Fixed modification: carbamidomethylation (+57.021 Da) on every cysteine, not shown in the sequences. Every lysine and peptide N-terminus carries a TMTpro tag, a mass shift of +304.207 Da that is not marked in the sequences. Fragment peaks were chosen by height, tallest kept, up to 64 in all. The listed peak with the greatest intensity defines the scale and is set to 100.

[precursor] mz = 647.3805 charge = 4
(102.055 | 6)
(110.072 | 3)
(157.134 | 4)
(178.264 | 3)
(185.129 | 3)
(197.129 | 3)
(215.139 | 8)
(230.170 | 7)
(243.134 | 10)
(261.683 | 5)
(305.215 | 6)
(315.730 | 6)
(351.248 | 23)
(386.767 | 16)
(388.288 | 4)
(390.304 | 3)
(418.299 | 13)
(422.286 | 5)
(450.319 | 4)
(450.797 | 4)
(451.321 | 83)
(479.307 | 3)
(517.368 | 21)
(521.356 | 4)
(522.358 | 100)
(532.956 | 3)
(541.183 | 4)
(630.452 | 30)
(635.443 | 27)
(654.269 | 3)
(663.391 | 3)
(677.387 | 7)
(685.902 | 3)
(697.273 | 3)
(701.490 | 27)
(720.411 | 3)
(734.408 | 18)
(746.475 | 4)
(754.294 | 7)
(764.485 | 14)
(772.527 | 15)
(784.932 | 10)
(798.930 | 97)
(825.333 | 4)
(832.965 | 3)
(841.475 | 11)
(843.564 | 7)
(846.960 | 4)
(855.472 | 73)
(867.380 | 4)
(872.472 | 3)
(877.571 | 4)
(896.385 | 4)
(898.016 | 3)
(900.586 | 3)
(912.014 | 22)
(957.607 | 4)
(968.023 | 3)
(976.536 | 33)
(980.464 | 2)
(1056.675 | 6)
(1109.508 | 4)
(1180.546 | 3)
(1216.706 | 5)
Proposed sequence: IVLAAAGGVCHNELLELAK
Estimated confidence: 0.99
Mods: only the fixed ones; Theoretical neutral mass: 2585.4860 Da; Mass error: +2.7 ppm; Bonds covered: 18 of 18; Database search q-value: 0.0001; Taxon: Mus musculus
Matched peaks:
(102.055 | 6) [imm(E)]
(110.072 | 3) [imm(H)]
(157.134 | 4) [internal-LA-CO]
(178.264 | 3) [none]
(185.129 | 3) [internal-LA]
(197.129 | 3) [none]
(215.139 | 8) [internal-EL-CO]
(230.170 | 7) [none]
(243.134 | 10) [internal-EL]
(261.683 | 5) [y2++]
(305.215 | 6) [tag ion]
(315.730 | 6) [none]
(351.248 | 23) [none]
(386.767 | 16) [none]
(388.288 | 4) [none]
(390.304 | 3) [a1]
(418.299 | 13) [b1]
(422.286 | 5) [none]
(450.319 | 4) [none]
(450.797 | 4) [none]
(451.321 | 83) [y1]
(479.307 | 3) [none]
(517.368 | 21) [b2]
(521.356 | 4) [none]
(522.358 | 100) [y2]
(532.956 | 3) [none]
(541.183 | 4) [internal-CHNE]
(630.452 | 30) [b3]
(635.443 | 27) [y3]
(654.269 | 3) [none]
(663.391 | 3) [none]
(677.387 | 7) [b11++]
(685.902 | 3) [y9++]
(697.273 | 3) [none]
(701.490 | 27) [b4]
(720.411 | 3) [none]
(734.408 | 18) [b12++]
(746.475 | 4) [y4-H2O]
(754.294 | 7) [none]
(764.485 | 14) [y4]
(772.527 | 15) [b5]
(784.932 | 10) [none]
(798.930 | 97) [b13++]
(825.333 | 4) [none]
(832.965 | 3) [none]
(841.475 | 11) [none]
(843.564 | 7) [b6]
(846.960 | 4) [b14-NH3++]
(855.472 | 73) [b14++]
(867.380 | 4) [none]
(872.472 | 3) [y13++]
(877.571 | 4) [y5]
(896.385 | 4) [none]
(898.016 | 3) [none]
(900.586 | 3) [b7]
(912.014 | 22) [b15++]
(957.607 | 4) [b8]
(968.023 | 3) [b16-NH3++]
(976.536 | 33) [b16++]
(980.464 | 2) [none]
(1056.675 | 6) [b9]
(1109.508 | 4) [none]
(1180.546 | 3) [none]
(1216.706 | 5) [b10]

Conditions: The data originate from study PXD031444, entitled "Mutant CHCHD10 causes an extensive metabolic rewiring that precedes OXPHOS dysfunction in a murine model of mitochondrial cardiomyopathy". Taxon: Mus musculus. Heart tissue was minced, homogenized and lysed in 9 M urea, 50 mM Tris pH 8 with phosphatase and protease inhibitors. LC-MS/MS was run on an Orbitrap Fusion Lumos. Recorded for this sample: material: heart. Proteolysis: trypsin. Note that the data were acquired on Orbitrap Fusion Lumos with HCD fragmentation.